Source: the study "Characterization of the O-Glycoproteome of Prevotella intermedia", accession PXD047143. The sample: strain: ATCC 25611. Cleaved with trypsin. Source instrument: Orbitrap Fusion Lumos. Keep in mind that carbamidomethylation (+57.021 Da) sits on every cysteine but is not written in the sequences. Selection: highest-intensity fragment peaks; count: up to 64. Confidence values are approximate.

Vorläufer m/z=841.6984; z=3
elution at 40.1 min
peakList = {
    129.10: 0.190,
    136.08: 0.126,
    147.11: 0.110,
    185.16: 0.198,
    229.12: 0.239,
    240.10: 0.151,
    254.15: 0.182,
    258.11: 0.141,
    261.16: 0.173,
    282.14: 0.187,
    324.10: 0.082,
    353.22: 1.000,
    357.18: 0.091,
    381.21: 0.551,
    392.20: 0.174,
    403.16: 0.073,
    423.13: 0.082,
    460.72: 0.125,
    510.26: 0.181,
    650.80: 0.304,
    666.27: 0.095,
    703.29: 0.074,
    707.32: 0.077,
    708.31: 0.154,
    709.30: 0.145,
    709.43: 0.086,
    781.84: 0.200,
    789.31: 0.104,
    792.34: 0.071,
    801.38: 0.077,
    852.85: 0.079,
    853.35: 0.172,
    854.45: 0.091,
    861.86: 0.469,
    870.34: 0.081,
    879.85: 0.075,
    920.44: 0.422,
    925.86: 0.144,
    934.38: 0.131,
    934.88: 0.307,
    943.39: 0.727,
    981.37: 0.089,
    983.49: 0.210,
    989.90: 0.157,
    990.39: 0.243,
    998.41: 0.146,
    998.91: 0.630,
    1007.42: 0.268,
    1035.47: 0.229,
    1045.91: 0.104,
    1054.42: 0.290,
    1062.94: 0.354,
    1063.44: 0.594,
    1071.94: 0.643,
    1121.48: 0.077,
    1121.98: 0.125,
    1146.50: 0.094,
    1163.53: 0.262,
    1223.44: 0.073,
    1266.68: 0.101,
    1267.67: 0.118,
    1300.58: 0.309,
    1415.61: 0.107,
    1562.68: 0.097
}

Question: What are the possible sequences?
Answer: (-17.03)-QGLVEQYCFDHQDGRWEMNK
Probability correct: 99%

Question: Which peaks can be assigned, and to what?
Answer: 353.22 a4; 943.39 y14^2; 1071.94 y16^2; 998.91 y15-NH3^2; 1063.44 y16-NH3^2; 381.21 b4; 861.86 y13^2; 920.44 y7; 1062.94 y16-H2O^2; 1300.58 y10; 934.88 y14-NH3^2; 650.80 y10^2; 1007.42 y15^2; 1163.53 y9; 229.12 internal-VE; 1035.47 y8; 781.84 y12^2; 129.10 y1-H2O; 282.14 b3; 254.15 a3; 510.26 b5; 392.20 y3; 261.16 y2; 853.35 y13-NH3^2; 708.31 y11^2; 240.10 internal-EQ-H2O; 998.41 y15-H2O^2; 258.11 internal-EQ; 136.08 imm Y; 460.72 y7^2; 1121.98 y17^2 13C; 147.11 y1; 1415.61 y11; 1562.68 y12; 1146.50 y9-NH3; 357.18 internal-VEQ; 324.10 internal-YC; 423.13 internal-CFD; 852.85 y13-H2O^2; 1121.48 y17^2; 707.32 y5; 801.38 b7

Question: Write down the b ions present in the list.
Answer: b3, b4, b5 and b7.

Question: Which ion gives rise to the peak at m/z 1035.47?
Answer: The identity of the m/z 1035.47 peak is y8: the last 8 residues (DGRWEMNK), charge 1+.